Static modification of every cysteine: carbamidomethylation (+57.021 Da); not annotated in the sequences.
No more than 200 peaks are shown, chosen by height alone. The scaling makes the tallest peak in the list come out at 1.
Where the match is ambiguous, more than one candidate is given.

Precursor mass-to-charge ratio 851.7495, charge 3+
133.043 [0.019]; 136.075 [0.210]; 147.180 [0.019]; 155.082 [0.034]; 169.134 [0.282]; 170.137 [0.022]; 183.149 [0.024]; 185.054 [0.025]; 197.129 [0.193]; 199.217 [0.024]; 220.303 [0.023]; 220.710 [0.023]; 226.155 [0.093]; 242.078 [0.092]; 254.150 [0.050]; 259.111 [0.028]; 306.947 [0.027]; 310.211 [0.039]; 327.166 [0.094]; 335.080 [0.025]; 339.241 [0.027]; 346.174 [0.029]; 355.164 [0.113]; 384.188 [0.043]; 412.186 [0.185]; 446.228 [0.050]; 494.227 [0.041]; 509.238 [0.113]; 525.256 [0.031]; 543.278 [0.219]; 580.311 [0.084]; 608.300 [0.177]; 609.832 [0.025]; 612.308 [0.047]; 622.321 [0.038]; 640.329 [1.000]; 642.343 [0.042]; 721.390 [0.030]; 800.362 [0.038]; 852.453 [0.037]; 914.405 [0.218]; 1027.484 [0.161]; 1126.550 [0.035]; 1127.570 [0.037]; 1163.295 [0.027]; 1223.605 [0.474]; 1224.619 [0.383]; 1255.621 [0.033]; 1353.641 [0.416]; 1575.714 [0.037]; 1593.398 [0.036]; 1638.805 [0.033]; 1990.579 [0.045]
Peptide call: SN[Ammonia-loss]GLGPVLSGNTSYPVINCPPPSDK
Match probability: 70%
Precursor neutral mass: 2552.227 Da
Ions assigned: 640.329 [y6] | 1223.605 [y11] | 1224.619 [y11 isotope] | 169.134 [int(PV-CO)] | 543.278 [y5] | 914.405 [y8] | 136.075 [immonium Y] | 197.129 [int(PV)] | 412.186 [b5] | 608.300 [b7] | 1027.484 [y9] | 509.238 [b6] | 355.164 [b4] | 327.166 [a4] | 242.078 [b3] | 580.311 [a7] | 254.150 [int(GPV)] | 446.228 [y4] | 612.308 [y11 2+] | 384.188 [a5] | 494.227 [int(PPPSD)] | 310.211 [int(PVL)] | 622.321 [y6-H2O] | 800.362 [y7] | 1126.550 [y10] | 155.082 [int(GP)] | 721.390 [b8] | 185.054 [b2] | 170.137 [int(PV-CO) isotope] | 133.043 [immonium C(cam)]

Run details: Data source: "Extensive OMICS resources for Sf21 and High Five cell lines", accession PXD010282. The study covers Spodoptera frugiperda and Trichoplusia ni. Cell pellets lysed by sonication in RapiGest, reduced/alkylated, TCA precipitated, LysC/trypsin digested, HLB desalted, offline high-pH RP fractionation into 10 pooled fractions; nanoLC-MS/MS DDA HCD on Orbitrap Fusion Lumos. The sample: strain: High Five; material: cells; extract: tryptic peptides, high pH reversed-phase prefractionated; method: MaxQuant Andromeda peak list, HCD FTMS. Digest: trypsin. Fragment m/z values are singly charged equivalents where a charge could be assigned, and as recorded otherwise.